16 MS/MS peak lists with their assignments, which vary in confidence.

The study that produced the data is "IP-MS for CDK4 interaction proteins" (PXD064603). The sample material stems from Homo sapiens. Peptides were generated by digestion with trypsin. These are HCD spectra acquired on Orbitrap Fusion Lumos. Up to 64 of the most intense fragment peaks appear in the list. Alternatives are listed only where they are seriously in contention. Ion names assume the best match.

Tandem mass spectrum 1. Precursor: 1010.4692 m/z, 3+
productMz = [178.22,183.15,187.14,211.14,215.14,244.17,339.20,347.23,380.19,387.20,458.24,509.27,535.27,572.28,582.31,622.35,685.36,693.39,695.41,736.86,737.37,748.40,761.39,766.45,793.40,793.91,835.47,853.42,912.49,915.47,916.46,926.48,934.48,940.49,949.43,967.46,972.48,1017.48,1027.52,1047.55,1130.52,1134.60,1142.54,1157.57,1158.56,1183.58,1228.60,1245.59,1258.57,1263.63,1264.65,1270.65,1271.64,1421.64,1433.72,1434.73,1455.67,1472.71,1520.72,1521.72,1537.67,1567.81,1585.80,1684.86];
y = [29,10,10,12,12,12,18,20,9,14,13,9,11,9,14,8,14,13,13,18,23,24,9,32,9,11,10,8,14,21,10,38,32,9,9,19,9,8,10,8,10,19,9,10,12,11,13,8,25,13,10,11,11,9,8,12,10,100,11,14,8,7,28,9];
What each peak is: 347.23 (y3 +TVK), 748.40 (y6 +C(+71.04)QV), 934.48 (y7 +W), 1047.55 (y8 +L), 1134.60 (y9 +S), 1263.63 (y10 +E), 380.19 (b3 +EIH), 967.46 (b8), 1130.52 (b9 +Y), 1258.57 (b10 +Q), 1421.64 (b11 +Y), 916.46 (y7-H2O), 949.43 (b8-H2O), 215.14 (a2), 387.20 (internal SLW)
Proposed peptide: EIHPFIDDYQYDTEESLWC(+71.04)QVTVK (prob. 0.40)

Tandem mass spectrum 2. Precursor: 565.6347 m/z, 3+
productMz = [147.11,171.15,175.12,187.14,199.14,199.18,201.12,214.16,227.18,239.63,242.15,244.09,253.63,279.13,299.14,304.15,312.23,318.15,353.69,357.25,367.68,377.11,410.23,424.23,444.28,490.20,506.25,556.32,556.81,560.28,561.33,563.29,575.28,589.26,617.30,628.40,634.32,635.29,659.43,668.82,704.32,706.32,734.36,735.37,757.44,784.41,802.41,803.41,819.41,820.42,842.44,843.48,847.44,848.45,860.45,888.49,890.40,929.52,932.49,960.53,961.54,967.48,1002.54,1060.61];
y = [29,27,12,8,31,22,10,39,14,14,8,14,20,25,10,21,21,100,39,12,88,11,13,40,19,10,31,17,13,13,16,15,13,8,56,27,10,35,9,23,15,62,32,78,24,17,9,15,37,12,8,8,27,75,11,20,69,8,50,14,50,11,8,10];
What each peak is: no ion series assigned
Proposed peptide: unassigned

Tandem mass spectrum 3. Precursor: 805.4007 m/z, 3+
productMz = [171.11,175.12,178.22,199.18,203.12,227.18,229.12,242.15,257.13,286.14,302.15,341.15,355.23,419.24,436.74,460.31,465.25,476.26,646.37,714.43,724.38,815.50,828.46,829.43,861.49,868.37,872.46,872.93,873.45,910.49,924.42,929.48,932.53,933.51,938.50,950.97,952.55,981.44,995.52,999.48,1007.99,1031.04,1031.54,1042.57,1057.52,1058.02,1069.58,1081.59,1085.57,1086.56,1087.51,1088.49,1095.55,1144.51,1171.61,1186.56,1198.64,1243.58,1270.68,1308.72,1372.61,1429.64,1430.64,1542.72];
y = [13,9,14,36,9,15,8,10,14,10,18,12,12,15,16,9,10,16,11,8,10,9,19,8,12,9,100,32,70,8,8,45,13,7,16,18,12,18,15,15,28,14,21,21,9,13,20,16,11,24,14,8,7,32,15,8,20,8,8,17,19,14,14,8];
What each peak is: 175.12 (y1 +R), 419.24 (y3 +PF), 646.37 (y5 +NI), 872.46 (y7 +PE), 436.74 (y7++), 1042.57 (y9 +GL), 1171.61 (y10 +E), 1270.68 (y11 +V), 981.44 (b8), 1144.51 (b9 +Y), 1243.58 (b10 +V), 1372.61 (b11 +E), 1429.64 (b12 +G), 1542.72 (b13 +L), 286.14 (internal VEG), 341.15 (internal PEN), 1430.64 (b12 isotope)
Proposed peptide: FEAH(+57.02)PNDLYVEGLPENIPFR (prob. 0.30); FE(+57.02)AHPNDLYVEGLPENIPFR (prob. 0.20); FEAHPND(+57.02)LYVEGLPENIPFR (prob. 0.20)
Too few site-determining ions to place the modification firmly.

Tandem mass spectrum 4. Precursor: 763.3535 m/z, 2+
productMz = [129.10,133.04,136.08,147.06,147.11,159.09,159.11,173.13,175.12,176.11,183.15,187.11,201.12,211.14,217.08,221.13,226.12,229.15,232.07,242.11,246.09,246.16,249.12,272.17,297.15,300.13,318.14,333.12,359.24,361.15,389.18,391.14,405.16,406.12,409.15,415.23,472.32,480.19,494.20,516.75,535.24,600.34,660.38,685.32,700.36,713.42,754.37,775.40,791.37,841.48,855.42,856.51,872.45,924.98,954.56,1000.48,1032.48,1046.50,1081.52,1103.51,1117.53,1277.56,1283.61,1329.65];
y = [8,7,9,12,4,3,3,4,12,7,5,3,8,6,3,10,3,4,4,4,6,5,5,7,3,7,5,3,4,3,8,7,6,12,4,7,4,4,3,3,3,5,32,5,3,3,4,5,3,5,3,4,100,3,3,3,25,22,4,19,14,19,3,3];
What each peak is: 175.12 (y1 +R), 246.16 (y2 +A), 359.24 (y3 +L), 472.32 (y4 +L), 660.38 (y6 +GM), 775.40 (y7 +D), 872.45 (y8 +P), 1046.50 (y9 +C(+71.04)), 1117.53 (y10 +A), 1277.56 (y11 +C(+57.02)), 249.12 (b2 +FT), 409.15 (b3 +C(+57.02)), 480.19 (b4 +A), 855.42 (y8-NH3), 391.14 (b3-H2O), 221.13 (a2), 232.07 (internal C(+57.02)A), 246.09 (internal AC(+71.04)), 333.12 (internal TC(+57.02)A), 406.12 (internal C(+57.02)AC(+71.04)), 415.23 (internal GMLL), 133.04 (imm C(cam))
Proposed peptide: FTC(+57.02)AC(+71.04)PDGMLLAR (prob. 0.90)
Error: +2.4 ppm
Cleavages seen: 10 of 12
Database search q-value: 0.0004
Order not fixed by the main ion series: F1-T2, G8-M9

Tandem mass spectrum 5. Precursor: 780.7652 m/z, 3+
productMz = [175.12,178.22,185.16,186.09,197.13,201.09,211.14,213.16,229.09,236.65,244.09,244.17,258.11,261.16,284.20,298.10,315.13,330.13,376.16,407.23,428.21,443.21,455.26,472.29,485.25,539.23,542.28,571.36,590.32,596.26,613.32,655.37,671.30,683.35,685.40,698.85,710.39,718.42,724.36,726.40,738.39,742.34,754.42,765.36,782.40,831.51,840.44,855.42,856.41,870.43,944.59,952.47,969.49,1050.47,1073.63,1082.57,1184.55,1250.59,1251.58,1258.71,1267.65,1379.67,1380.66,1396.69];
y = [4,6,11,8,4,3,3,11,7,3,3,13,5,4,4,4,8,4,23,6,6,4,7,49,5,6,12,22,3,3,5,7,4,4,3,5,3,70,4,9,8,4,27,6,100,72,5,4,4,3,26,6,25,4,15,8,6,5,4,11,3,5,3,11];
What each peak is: no ion series assigned
Proposed peptide: unassigned

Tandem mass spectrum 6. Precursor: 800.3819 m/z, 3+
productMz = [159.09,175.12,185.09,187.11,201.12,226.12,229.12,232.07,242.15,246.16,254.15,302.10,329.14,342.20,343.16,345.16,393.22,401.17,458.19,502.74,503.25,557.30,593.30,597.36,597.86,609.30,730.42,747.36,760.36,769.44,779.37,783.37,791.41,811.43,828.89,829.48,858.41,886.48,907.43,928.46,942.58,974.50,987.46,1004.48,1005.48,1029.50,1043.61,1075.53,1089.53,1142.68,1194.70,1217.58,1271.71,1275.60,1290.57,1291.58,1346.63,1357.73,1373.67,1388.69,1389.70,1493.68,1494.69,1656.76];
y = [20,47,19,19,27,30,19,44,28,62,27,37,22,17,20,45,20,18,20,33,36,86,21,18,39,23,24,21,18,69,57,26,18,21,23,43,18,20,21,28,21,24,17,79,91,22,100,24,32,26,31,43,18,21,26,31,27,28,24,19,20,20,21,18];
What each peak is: 175.12 (y1 +R), 811.43 (y6), 974.50 (y7 +Y), 1089.53 (y8 +D), 1217.58 (y10 +GA), 609.30 (y10++), 1346.63 (y11 +E), 1493.68 (y12 +F), 747.36 (y12++), 1656.76 (y13 +Y), 828.89 (y13++), 185.09 (b2 +SP), 343.16 (b4 +GT), 159.09 (imm W), 1494.69 (y12 isotope)
Proposed peptide: SPGTWTIYFEGADYESH(+57.02)LLR (prob. 0.45); SPGTWTIYFEGADYE(+57.02)SHLLR (prob. 0.25)
Too few site-determining ions to place the modification firmly.

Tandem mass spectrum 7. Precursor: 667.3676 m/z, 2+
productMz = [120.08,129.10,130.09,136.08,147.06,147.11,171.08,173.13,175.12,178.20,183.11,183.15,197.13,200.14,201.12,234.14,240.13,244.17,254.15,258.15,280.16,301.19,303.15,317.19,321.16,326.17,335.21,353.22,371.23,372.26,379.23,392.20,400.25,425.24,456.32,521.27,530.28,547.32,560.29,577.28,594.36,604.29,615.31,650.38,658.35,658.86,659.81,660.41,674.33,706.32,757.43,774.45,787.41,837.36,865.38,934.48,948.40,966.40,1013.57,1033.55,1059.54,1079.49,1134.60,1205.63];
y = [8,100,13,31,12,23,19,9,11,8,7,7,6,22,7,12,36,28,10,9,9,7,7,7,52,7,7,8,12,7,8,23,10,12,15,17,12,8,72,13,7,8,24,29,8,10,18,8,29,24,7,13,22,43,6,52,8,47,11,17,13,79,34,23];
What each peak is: 147.11 (y1 +K), 321.16 (y2 +C(+71.04)), 392.20 (y3 +A), 560.29 (y5 +PA), 674.33 (y6 +N), 787.41 (y7 +L), 934.48 (y8 +F), 1033.55 (y9 +V), 1134.60 (y10 +T), 1205.63 (y11 +A), 200.14 (b2 +KA), 301.19 (b3 +T), 400.25 (b4 +V), 547.32 (b5 +F), 660.41 (b6 +L), 774.45 (b7 +N), 1013.57 (b10 +PAA), 129.10 (y1-H2O), 130.09 (y1-NH3), 303.15 (y2-H2O), 183.11 (b2-NH3), 757.43 (b7-NH3), 372.26 (a4), 658.86 (precursor-NH3++), 240.13 (internal PAA), 120.08 (imm F)
Proposed peptide: KATVFLNPAAC(+71.04)K (prob. 0.75)

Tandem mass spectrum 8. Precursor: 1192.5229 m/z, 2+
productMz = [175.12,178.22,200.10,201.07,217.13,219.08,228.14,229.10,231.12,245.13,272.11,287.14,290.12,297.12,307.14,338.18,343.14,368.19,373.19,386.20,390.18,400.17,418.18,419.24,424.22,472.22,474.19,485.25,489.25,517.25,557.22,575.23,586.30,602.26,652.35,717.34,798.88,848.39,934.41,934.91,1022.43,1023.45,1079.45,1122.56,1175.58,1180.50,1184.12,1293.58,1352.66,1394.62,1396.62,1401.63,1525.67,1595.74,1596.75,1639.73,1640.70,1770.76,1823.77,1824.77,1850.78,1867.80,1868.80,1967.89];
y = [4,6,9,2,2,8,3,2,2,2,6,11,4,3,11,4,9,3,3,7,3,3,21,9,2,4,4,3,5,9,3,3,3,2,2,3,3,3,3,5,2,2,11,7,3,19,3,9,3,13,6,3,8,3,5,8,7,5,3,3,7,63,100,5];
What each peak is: 175.12 (y1 +R), 338.18 (y2 +Y), 485.25 (y3 +F), 586.30 (y4 +T), 717.34 (y5 +M), 848.39 (y6 +M), 1022.43 (y7 +C(+71.04)), 1079.45 (y8 +G), 1180.50 (y9 +T), 1293.58 (y10 +I), 1394.62 (y11 +T), 1525.67 (y12 +M), 1639.73 (y13 +N), 1770.76 (y14 +M), 1867.80 (y15 +P), 934.41 (y15++), 219.08 (b2 +MS), 290.12 (b3 +A), 418.18 (b4 +Q), 517.25 (b5 +V), 1850.78 (y15-NH3), 201.07 (b2-H2O), 272.11 (b3-H2O), 400.17 (b4-H2O), 390.18 (a4), 489.25 (a5), 200.10 (internal AQ), 228.14 (internal QV), 287.14 (internal SAQ), 343.14 (internal PMN), 386.20 (internal SAQV), 575.23 (internal PMNMT), 934.91 (y15++ isotope), 1868.80 (y15 isotope)
Proposed peptide: MSAQVPMNMTITGC(+71.04)MMTFYR (prob. 0.90)
Error: -0.5 ppm
Cleavages seen: 18 of 19
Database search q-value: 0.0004
Order not fixed by the main ion series: M1-S2

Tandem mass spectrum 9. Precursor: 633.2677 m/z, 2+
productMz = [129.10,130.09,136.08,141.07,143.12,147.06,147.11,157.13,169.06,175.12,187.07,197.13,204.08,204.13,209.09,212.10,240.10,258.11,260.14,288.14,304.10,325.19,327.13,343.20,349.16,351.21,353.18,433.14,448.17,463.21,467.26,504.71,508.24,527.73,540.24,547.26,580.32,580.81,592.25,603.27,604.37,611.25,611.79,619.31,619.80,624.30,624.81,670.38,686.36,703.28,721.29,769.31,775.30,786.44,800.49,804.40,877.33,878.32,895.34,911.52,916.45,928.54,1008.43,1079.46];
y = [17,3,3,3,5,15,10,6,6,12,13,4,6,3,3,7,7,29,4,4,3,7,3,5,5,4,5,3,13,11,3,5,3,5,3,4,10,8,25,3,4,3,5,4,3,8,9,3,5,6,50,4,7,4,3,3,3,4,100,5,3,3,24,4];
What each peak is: 175.12 (y1 +R), 895.34 (y6), 448.17 (y6++), 1008.43 (y7 +L), 504.71 (y7++), 1079.46 (y8 +A), 540.24 (y8++), 187.07 (b2 +EG), 258.11 (b3 +A), 877.33 (y6-H2O), 878.32 (y6-NH3), 169.06 (b2-H2O), 240.10 (b3-H2O), 353.18 (b4-H2O)
Proposed peptide: EGALC(+57.02)EENM(+57.02)R (prob. 0.15); EGALC(+57.02)E(+57.02)ENMR (prob. 0.10); EGALC(+57.02)EE(+57.02)NMR (prob. 0.10)
Too few site-determining ions to place the modification firmly.

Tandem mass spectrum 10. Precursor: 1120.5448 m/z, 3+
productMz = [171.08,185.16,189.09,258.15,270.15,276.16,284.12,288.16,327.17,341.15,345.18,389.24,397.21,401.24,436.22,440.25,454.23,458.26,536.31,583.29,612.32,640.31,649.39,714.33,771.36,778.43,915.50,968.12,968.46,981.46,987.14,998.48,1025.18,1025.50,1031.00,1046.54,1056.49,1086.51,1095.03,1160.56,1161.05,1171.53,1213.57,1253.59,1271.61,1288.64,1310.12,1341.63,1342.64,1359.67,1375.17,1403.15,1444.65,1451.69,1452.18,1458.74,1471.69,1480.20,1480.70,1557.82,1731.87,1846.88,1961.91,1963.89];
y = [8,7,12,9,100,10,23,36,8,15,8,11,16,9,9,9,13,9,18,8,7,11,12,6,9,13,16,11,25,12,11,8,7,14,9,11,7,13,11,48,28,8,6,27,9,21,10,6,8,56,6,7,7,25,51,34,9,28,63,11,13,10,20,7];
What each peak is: 276.16 (y2 +EK), 389.24 (y3 +L), 536.31 (y4 +F), 649.39 (y5 +L), 778.43 (y6 +E), 915.50 (y7 +H), 1046.54 (y8 +M), 1288.64 (y10 +QN), 1359.67 (y11 +A), 1458.74 (y12 +V), 1557.82 (y13 +V), 1731.87 (y14 +C(+71.04)), 1846.88 (y15 +D), 1961.91 (y16 +D), 981.46 (y16++), 1031.00 (y17++ +V), 1095.03 (y18++ +Q), 1253.59 (y20++ +WM), 1310.12 (y21++ +L), 1403.15 (y23++ +GE), 1451.69 (y24++ +P), 1480.20 (y25++ +G), 189.09 (b2 +ST), 288.16 (b3 +V), 401.24 (b4 +I), 458.26 (b5 +G), 258.15 (y2-H2O), 1271.61 (y10-NH3), 1342.64 (y11-NH3), 1086.51 (y18-NH3++), 1471.69 (y25-NH3++), 171.08 (b2-H2O), 270.15 (b3-H2O), 440.25 (b5-H2O), 284.12 (internal PGE), 341.15 (internal GPGE), 397.21 (internal PGEL), 583.29 (internal PGELW), 714.33 (internal PGELWM), 1452.18 (y24++ isotope), 1480.70 (y25++ isotope)
Proposed peptide: STVIGPGELWMQVDDC(+71.04)VVAQNMHELFLEK (prob. 0.90)
Error: +2.7 ppm
Cleavages seen: 23 of 28
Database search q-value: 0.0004
Order not fixed by the main ion series: S1-T2, G7-E8, W10-M11, Q20-N21, E28-K29

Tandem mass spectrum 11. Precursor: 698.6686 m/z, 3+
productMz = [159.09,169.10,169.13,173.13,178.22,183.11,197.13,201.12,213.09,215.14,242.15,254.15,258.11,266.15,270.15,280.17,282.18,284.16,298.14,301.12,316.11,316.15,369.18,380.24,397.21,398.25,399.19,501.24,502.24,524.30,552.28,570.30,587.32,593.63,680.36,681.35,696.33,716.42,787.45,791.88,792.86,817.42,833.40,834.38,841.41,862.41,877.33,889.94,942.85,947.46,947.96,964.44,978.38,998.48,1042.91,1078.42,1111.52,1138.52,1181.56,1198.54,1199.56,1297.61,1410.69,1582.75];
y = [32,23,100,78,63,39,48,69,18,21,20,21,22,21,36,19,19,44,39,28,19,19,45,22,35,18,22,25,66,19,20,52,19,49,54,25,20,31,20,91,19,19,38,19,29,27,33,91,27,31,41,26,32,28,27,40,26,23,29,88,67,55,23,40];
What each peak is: 696.33 (y5), 833.40 (y6 +H), 964.44 (y7 +M), 1198.54 (y9 +SF), 1297.61 (y10 +V), 1410.69 (y11 +I), 1582.75 (y13 +GD), 791.88 (y13++), 841.41 (y14++ +V), 889.94 (y15++ +P), 593.63 (y15+++), 947.46 (y16++ +D), 201.12 (b2 +VT), 316.15 (b3 +D), 183.11 (b2-H2O), 298.14 (b3-H2O), 173.13 (a2), 369.18 (internal DPVG), 947.96 (y16++ isotope)
Proposed peptide: VTDPVGDIVSFMHSFE(+57.02)EK (prob. 0.15); VTDPVGDIVSFMHSFEE(+57.02)K (prob. 0.15)
Too few site-determining ions to place the modification firmly.

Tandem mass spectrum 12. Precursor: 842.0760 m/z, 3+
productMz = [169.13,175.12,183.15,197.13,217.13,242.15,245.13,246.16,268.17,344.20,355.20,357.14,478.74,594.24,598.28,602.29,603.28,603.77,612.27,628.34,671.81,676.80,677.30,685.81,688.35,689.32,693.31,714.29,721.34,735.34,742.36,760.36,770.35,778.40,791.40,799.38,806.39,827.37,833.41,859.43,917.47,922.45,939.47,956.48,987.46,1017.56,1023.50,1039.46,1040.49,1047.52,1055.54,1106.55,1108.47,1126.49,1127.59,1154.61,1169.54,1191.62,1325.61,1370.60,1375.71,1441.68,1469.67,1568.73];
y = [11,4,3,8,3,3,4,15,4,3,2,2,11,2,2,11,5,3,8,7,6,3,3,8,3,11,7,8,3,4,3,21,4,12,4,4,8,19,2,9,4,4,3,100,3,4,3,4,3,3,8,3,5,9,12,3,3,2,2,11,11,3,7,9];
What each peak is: 175.12 (y1 +R), 246.16 (y2 +A), 602.29 (y6), 689.32 (y7 +S), 760.36 (y8 +A), 859.43 (y9 +V), 956.48 (y10 +P), 478.74 (y10++), 1055.54 (y11 +V), 1154.61 (y12 +V), 714.29 (b5), 827.37 (b6 +I), 1039.46 (b8 +PD), 1126.49 (b9 +S), 612.27 (b10++ +P), 1370.60 (b11 +F), 685.81 (b11++), 1469.67 (b12 +V), 735.34 (b12++), 1568.73 (b13 +V), 833.41 (b14++ +P), 939.47 (y10-NH3), 1108.47 (b9-H2O), 676.80 (b11-H2O++), 677.30 (b11-NH3++), 799.38 (a6), 1441.68 (a12), 169.13 (internal VP-CO), 197.13 (internal VP), 217.13 (internal PF-CO), 245.13 (internal PF), 268.17 (internal PVA), 344.20 (internal PFV), 355.20 (internal PVAS), 357.14 (internal PSGD)
Proposed peptide: FNEEH(+57.02)IPDSPFVVPVASPSGDAR (prob. 0.30); (+57.02)-FNEEHIPDSPFVVPVASPSGDAR (prob. 0.15); FNEE(+57.02)HIPDSPFVVPVASPSGDAR (prob. 0.15); FNE(+57.02)EHIPDSPFVVPVASPSGDAR (prob. 0.15)
Too few site-determining ions to place the modification firmly.

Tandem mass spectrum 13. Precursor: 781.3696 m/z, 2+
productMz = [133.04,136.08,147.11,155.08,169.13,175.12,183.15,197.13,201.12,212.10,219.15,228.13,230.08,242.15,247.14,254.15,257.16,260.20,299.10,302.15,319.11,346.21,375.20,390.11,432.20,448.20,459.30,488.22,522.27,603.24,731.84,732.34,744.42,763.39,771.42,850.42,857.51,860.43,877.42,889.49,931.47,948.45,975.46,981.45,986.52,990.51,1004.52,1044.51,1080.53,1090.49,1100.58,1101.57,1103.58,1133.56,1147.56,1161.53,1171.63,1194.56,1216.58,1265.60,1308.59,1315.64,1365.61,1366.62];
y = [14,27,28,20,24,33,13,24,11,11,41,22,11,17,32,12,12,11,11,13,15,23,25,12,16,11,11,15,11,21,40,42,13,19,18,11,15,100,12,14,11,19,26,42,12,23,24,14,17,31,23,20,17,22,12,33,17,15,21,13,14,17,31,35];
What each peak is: 175.12 (y1 +R), 763.39 (y6), 860.43 (y7 +P), 975.46 (y8 +D), 1090.49 (y9 +D), 1161.53 (y10 +A), 1308.59 (y11 +F), 1365.61 (y12 +G), 731.84 (y13++ +P), 197.13 (b2 +VP), 254.15 (b3 +G), 169.13 (a2), 302.15 (internal PGF), 488.22 (internal E(+14.02)LAC(+57.02)), 603.24 (internal PGFADD), 133.04 (imm C(cam)), 732.34 (y13++ isotope), 1366.62 (y12 isotope)
Proposed peptide: VPGFADDPTE(+14.02)LAC(+57.02)R (prob. 0.85)
Error: +0.3 ppm
Cleavages seen: 9 of 13
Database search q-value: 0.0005
Order not fixed by the main ion series: T9-C13

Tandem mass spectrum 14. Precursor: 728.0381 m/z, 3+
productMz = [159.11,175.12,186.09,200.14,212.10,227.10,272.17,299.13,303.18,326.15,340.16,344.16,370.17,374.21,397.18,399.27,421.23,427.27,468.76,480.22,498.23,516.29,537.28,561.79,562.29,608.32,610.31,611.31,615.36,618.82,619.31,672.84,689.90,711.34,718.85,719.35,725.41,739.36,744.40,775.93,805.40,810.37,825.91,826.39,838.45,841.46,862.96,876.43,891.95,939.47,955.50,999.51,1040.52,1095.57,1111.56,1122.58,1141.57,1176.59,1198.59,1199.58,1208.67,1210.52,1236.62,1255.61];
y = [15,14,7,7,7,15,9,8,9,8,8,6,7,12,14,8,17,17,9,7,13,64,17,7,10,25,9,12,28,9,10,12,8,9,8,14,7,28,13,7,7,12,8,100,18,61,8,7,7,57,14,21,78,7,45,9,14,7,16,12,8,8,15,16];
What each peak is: 175.12 (y1 +R), 272.17 (y2 +P), 516.29 (y4 +PF), 615.36 (y5 +V), 744.40 (y6 +E), 841.46 (y7 +P), 421.23 (y7++), 955.50 (y8 +N), 1141.57 (y9 +E(+57.02)), 1198.59 (y10 +G), 200.14 (b2 +KA), 427.27 (b4 +NI), 711.34 (b13-NH3++), 399.27 (a4)
Proposed peptide: KANIPIMDTGE(+57.02)NPEVPFPR (prob. 0.45); KANIPIM(+57.02)DTGENPEVPFPR (prob. 0.15); KANIPIMD(+57.02)TGENPEVPFPR (prob. 0.10)
Too few site-determining ions to place the modification firmly.

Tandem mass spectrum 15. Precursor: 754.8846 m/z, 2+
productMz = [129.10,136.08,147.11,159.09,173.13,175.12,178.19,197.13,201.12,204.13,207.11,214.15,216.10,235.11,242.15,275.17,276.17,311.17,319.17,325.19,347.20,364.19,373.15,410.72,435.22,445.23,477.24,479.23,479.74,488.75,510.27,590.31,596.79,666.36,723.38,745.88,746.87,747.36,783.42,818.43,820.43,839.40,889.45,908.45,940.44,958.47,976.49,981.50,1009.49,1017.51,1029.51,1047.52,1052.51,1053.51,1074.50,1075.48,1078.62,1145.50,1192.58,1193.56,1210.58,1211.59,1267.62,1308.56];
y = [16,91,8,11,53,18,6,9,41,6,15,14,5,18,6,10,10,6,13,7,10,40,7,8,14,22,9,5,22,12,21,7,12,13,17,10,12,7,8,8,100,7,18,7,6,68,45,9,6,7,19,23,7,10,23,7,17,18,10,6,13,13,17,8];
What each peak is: 147.11 (y1 +K), 477.24 (y4 +SD(+57.02)A), 590.31 (y5 +L), 818.43 (y7 +EV), 981.50 (y8 +Y), 1052.51 (y9 +A), 1267.62 (y11 +SQ), 242.15 (b2 +QI), 129.10 (y1-H2O), 201.12 (y2-NH3), 311.17 (b3-H2O), 510.27 (b5-H2O), 214.15 (a2), 745.88 (precursor-H2O++), 136.08 (imm Y)
Proposed peptide: QISQAYEVLSD(+57.02)AK (prob. 0.55)

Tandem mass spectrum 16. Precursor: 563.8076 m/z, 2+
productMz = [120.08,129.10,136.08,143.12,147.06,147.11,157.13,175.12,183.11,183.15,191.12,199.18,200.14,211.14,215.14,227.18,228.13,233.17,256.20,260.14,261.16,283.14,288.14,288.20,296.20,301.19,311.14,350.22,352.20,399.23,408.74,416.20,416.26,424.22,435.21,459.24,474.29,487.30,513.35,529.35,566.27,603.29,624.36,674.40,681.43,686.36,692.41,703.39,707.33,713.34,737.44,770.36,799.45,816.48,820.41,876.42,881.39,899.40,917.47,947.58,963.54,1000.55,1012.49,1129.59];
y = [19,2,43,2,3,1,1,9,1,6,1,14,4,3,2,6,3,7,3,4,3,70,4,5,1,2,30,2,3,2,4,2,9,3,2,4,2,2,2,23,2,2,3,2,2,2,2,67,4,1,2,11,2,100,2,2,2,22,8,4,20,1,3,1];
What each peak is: 175.12 (y1 +R), 288.20 (y2 +L), 416.26 (y3 +Q), 529.35 (y4 +L), 703.39 (y5 +C(+71.04)), 352.20 (y5++), 816.48 (y6 +L), 408.74 (y6++), 963.54 (y7 +F), 311.14 (b2 +YF), 424.22 (b3 +L), 399.23 (y3-NH3), 686.36 (y5-NH3), 799.45 (y6-NH3), 283.14 (a2), 233.17 (internal FL-CO), 260.14 (internal LC(+71.04)-CO), 261.16 (internal FL), 288.14 (internal LC(+71.04)), 416.20 (internal C(+71.04)LQ), 435.21 (internal FLC(+71.04)), 120.08 (imm F), 136.08 (imm Y)
Proposed peptide: YFLC(+71.04)LQLR (prob. 0.90)
Error: +0.1 ppm
Cleavages seen: 7 of 7
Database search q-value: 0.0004
Order not fixed by the main ion series: none